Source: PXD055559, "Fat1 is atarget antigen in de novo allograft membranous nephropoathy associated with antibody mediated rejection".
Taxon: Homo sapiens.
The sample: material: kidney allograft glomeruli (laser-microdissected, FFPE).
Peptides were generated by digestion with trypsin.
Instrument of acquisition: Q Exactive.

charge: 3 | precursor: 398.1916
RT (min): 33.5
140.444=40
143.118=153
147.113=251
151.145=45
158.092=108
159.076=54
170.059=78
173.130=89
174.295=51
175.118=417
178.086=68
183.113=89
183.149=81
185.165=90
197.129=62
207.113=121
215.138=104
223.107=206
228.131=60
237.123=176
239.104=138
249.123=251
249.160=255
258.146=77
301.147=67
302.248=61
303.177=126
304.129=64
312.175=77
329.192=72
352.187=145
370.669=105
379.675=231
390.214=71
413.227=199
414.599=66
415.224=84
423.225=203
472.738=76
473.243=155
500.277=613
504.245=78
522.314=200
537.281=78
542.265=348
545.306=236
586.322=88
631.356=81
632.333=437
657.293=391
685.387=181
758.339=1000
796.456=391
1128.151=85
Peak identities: y1 (175.118), y2 (312.175), y3 (413.227), y3^2+ (207.113), y4 (542.265), y5 (657.293), y6 (758.339), y6^2+ (379.675), b2 (159.076), y1-NH3 (158.092), y6-H2O^2+ (370.669), b3-H2O (304.129)
Possible identities:
  GTYLTDETHR: almost certain
Chemical formula: C50H77N15O19
Precursor error: +0.8 ppm
Protein: Membrane cofactor protein (CD46, P15529)
Residues: 376-385
Neutral mass: 1191.553 Da